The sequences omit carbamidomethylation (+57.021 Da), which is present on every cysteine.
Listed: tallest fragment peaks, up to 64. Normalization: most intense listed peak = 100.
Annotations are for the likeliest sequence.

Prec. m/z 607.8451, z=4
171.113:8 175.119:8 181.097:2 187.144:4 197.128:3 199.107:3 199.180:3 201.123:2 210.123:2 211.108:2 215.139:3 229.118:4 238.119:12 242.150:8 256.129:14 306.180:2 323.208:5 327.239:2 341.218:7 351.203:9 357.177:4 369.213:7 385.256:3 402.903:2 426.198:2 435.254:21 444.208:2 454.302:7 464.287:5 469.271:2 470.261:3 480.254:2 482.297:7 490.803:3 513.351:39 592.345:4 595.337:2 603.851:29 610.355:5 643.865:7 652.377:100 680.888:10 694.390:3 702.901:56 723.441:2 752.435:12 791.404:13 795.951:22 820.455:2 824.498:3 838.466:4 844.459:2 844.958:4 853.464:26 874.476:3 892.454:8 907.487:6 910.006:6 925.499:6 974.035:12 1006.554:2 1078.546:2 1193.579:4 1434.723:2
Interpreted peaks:
| m/z | ion |
|---|---|
| 171.113 | int IG |
| 175.119 | y1 |
| 181.097 | int PT-H2O |
| 187.144 | int TL-CO |
| 197.128 | int PV |
| 199.107 | int PT |
| 201.123 | int VT |
| 215.139 | int TL |
| 229.118 | int LD |
| 238.119 | b3-H2O |
| 242.150 | int IGA |
| 256.129 | b3 |
| 306.180 | y5-NH3++ |
| 341.218 | a4 |
| 351.203 | b4-H2O |
| 357.177 | int GALD |
| 369.213 | b4 |
| 385.256 | y3 |
| 402.903 | y10+++ |
| 435.254 | y11+++ |
| 454.302 | a5 |
| 464.287 | b5-H2O |
| 480.254 | int PPER |
| 482.297 | b5 |
| 490.803 | y8++ |
| 513.351 | y4 |
| 592.345 | b7-H2O |
| 595.337 | y10-NH3++ |
| 603.851 | y10++ |
| 610.355 | b7 |
| 643.865 | y11-NH3++ |
| 652.377 | y11++ |
| 694.390 | y12-NH3++ |
| 702.901 | y12++ |
| 723.441 | b8 |
| 752.435 | y13++ |
| 795.951 | y14++ |
| 820.455 | b9-H2O |
| 824.498 | y7 |
| 838.466 | b9 |
| 844.459 | y15-H2O++ |
| 844.958 | y15-NH3++ |
| 853.464 | y15++ |
| 907.487 | b10-H2O |
| 910.006 | y16++ |
| 925.499 | b10 |
| 974.035 | y18++ |
| 1006.554 | b11-H2O |
Assignment: GPTLIGALDSVTPPERPVDKPLR [0.99]
Modifications: none

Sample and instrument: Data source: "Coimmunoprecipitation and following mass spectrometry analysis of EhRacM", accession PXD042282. Derived from Entamoeba histolytica HM-1:IMSS. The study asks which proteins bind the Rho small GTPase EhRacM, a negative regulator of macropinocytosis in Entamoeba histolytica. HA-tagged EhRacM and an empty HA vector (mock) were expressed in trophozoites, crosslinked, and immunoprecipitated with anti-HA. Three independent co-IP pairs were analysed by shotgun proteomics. The digestion used trypsin. For these measurements the instrument was Orbitrap Fusion Lumos.